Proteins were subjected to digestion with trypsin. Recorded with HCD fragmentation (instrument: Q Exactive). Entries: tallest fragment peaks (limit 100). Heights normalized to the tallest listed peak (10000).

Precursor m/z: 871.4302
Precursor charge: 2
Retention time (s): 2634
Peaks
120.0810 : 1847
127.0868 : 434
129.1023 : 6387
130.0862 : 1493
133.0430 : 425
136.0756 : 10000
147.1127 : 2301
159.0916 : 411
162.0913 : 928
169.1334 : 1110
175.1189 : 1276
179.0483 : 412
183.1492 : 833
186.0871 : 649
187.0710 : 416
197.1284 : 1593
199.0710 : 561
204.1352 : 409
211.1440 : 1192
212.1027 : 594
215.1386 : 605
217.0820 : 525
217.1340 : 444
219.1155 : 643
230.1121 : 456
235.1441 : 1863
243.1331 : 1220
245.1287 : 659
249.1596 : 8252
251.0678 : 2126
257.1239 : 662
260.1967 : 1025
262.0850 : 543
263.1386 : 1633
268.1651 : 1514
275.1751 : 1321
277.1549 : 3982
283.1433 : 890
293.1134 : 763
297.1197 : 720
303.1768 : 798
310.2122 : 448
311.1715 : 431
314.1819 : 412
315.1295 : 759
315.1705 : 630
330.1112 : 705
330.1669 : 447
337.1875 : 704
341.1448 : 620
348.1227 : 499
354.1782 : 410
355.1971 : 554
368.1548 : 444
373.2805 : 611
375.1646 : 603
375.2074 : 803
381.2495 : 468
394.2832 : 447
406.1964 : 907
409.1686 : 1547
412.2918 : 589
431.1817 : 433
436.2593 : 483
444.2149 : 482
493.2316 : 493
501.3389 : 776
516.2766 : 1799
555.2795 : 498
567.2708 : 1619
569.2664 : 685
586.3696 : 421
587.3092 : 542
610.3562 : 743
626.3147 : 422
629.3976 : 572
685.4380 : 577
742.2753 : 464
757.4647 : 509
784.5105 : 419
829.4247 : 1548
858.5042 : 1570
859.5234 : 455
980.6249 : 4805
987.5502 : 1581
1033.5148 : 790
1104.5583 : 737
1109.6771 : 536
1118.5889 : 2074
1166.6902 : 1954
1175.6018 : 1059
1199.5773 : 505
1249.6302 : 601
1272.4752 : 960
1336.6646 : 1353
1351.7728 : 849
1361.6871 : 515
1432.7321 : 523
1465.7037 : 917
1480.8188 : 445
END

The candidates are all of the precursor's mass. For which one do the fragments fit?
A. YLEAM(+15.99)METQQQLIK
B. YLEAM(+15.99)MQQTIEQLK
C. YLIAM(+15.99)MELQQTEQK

Answer: A
How many b and y ions match? 12 for A, 8 for B and 4 for C.

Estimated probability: 0.98
Ion assignments: y1 at 147.1127, y2 at 260.1967, y3 at 373.2805, y4 at 501.3389, y5 at 629.3976, y7 at 858.5042, y8 at 987.5502, y9 at 1118.5889, y11 at 1336.6646, y12 at 1465.7037, b2 at 277.1549, b3 at 406.1964, y1-H2O at 129.1023, y1-NH3 at 130.0862, a2 at 249.1596, EAM(+15.99)-H2O internal at 330.1112, EAM(+15.99) internal at 348.1227, imm(Y) at 136.0756